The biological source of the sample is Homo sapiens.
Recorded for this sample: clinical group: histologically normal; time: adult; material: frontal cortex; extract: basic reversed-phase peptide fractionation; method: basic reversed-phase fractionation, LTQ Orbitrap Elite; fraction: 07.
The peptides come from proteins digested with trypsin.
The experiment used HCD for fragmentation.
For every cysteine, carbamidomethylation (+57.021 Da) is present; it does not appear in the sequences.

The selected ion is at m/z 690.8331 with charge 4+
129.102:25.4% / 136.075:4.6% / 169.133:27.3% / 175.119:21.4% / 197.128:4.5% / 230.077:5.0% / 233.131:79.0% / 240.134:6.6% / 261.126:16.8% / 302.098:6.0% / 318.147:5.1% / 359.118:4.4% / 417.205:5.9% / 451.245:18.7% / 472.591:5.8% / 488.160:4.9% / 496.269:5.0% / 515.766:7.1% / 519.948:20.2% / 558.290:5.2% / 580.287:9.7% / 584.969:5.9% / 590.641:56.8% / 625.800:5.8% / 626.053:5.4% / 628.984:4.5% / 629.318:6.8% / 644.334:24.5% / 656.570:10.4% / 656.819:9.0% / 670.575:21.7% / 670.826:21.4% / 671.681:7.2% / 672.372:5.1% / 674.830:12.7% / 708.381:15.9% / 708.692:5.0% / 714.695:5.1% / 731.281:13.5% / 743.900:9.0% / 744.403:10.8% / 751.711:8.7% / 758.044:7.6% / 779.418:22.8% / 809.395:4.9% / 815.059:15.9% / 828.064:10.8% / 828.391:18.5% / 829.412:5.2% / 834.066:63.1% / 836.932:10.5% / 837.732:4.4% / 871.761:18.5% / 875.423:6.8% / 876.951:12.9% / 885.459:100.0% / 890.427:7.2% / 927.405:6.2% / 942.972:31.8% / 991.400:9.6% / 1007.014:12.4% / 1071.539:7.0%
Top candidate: M(+15.99)LGGDEEKDPDAAKKEEERQEALR - firm
Modifications: oxidation on M1 | Calculated mass: 2759.3032 Da | Precursor error: +0.0 ppm | Matched intensity: 74% | Protein match: Complexin-1 (CPLX1, O14810) | Protein positions: 19-42 | Observed mass: 2759.303 Da | Order not fixed by the main ion series: G4-E6, E18-L23
Annotated peaks: 885.459 y_15^2+, 233.131 a_2, 834.066 y_22^3+, 590.641 y_15^3+, 942.972 y_16^2+, 644.334 y_10^2+, 779.418 y_13^2+, 175.119 y_1, 519.948 y_13^3+, 451.245 y_7^2+, 871.761 y_23^3+, 261.126 b_2, 708.381 y_11^2+, 815.059 y_21^3+, 876.951 y_15-NH3^2+, 674.830 parent-CH4SO^4+, 1007.014 y_17^2+, 744.403 y_12^2+ M+1, 836.932 y_14^2+, 580.287 y_9^2+, 991.400 b_9, 743.900 y_12^2+, 671.681 y_17^3+, 515.766 y_8^2+, 1071.539 y_18^2+, 629.318 y_16^3+ M+1, 927.405 b_9-CH4SO, 302.098 internal GDE, 625.800 y_22^4+, 472.591 y_11^3+, 626.053 y_22^4+ M+1, 558.290 y_14^3+, 714.695 y_18^3+, 318.147 b_3, 230.077 internal GGD, 496.269 y_12^3+, 197.128 b_2-CH4SO, 628.984 y_16^3+, 359.118 internal GGDE